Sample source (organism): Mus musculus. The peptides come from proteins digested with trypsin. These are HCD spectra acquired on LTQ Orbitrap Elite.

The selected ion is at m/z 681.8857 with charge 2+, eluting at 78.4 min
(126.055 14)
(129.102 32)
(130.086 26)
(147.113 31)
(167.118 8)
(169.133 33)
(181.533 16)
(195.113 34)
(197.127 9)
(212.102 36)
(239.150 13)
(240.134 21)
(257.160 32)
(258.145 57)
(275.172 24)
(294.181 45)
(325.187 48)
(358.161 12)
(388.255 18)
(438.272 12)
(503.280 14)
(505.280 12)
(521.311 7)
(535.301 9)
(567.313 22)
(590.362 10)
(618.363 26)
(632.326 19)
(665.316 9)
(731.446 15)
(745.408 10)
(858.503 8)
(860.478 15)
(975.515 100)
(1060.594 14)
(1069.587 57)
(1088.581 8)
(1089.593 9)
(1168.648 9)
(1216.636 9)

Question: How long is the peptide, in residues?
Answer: 12 residues long.

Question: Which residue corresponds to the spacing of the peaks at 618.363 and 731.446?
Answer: Between the peaks lies a gap of 113.083, matching leucine or isoleucine (L/I), for which the residue mass is 113.084.

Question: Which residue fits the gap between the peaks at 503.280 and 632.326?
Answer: Observed 129.046, residue mass 129.043, matched to glutamate (E).

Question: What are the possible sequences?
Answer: PPVPNLLEDIQK - 0.99

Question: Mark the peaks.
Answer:
- y1, 147.11
- y2, 275.17
- y3, 388.26
- y4, 503.28
- y5, 632.33
- y6, 745.41
- y9, 1069.59
- y9^2+, 535.30
- y10, 1168.65
- b2, 195.11
- b3, 294.18
- b5, 505.28
- b6, 618.36
- b7, 731.45
- b9, 975.52
- y1-18, 129.10
- y1-17, 130.09
- y2-18, 257.16
- y2-17, 258.15
- a2, 167.12
- a6, 590.36
- PV-28 internal, 169.13
- PV internal, 197.13
- PN internal, 212.10
- PNL internal, 325.19
- LED internal, 358.16
- PNLL internal, 438.27
- PVPNL internal, 521.31
- PNLLE internal, 567.31

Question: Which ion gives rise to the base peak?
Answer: That's b9 at m/z 975.515, in other words the first 9 residues (PPVPNLLED), charge 1+.

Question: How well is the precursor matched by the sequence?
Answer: The theoretical value, m/z 681.8850, yields a relative error of +1.0 ppm.

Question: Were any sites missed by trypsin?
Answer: None were missed.

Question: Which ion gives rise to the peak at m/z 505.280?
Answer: Identity of m/z 505.280: b5 - the first 5 residues (PPVPN), charge 1+.